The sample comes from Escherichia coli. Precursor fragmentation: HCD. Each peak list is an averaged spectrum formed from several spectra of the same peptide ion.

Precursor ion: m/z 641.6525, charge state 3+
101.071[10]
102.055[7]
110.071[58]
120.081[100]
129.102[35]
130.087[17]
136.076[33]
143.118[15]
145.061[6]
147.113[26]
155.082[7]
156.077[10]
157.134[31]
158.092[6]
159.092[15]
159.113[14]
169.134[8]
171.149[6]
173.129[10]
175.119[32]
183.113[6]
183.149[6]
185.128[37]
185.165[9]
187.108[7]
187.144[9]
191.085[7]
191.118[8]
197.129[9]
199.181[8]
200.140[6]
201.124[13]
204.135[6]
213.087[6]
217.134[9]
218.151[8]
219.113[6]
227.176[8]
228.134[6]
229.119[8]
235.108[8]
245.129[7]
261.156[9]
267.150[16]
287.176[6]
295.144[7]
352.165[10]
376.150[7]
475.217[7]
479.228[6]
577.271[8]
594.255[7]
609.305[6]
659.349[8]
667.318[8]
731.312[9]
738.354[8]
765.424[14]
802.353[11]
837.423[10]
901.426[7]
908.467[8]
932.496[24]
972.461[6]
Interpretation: IAFFGLGSSAAVAHDAM(ox)NK (99%)
Mods: oxidation on M17
Cleavages seen: 9 of 18
Protein match: HTH-type transcriptional regulator HexR (hexR, P46118)
Position in protein: 131-149
Species: Escherichia coli
Stretches of unproven order: I1-A2, F3-A10, A16-M17
Peaks accounted for: 110.071 immonium H | 120.081 immonium F | 129.102 y1-H2O | 130.087 y1-NH3 | 147.113 y1 | 157.134 a2 | 185.128 b2 | 228.134 GLG internal | 261.156 y2 | 352.165 FFG internal | 479.228 y4 | 594.255 y5 | 667.318 y6-CH4SO | 731.312 y6 | 738.354 y7-CH4SO | 802.353 y7 | 837.423 y8-CH4SO | 901.426 y8 | 908.467 y9-CH4SO | 972.461 y9